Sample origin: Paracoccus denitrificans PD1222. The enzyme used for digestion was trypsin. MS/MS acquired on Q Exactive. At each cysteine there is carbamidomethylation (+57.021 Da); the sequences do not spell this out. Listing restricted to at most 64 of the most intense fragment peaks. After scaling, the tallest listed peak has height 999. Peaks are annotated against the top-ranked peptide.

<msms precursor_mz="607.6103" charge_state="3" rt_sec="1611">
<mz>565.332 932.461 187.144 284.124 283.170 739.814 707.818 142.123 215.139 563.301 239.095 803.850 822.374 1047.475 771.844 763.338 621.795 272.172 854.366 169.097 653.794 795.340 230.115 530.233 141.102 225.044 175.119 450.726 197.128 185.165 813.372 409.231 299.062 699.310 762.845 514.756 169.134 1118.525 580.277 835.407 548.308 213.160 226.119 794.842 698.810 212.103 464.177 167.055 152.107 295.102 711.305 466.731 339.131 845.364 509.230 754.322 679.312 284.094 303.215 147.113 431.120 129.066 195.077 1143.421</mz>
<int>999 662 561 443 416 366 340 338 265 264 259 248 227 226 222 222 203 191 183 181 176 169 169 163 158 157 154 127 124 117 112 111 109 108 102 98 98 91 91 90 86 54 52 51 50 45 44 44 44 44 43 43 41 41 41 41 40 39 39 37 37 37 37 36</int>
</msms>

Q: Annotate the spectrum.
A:
565.33	y4
187.14	a2
283.17	y4++
739.81	y12++
707.82	y12-CH4SO++
215.14	b2
803.85	y13++
822.37	y14-CH4SO++
771.84	y13-CH4SO++
621.80	y10-CH4SO++
272.17	y2
854.37	y14++
653.79	y10++
795.34	y13-NH3++
230.12	internal TQ
175.12	y1
450.73	y7++
197.13	b2-H2O
514.76	y8++
580.28	y9++
548.31	y4-NH3
794.84	y13-H2O++
212.10	internal TQ-H2O
464.18	internal QGYD
711.31	y11++
845.36	y14-H2O++
679.31	y11-CH4SO++

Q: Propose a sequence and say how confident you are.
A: ITQGDM[Oxidation]MQGYDHRPR
How sure: 95%
Other possibilities: ITQGDMM[Oxidation]QGYDHRPR 5%
Same sequence; the site is what is uncertain.

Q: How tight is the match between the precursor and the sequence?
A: The calculated value is m/z 607.6104, and the resulting error is -0.2 ppm.

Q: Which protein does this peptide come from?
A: Uncharacterized protein 2 in cox locus (P08302), residues 39 to 53.

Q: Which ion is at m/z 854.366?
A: Ion: y14++. m/z: 854.366. Corresponds to the last 14 residues (TQGDMMQGYDHRPR), charge 2+.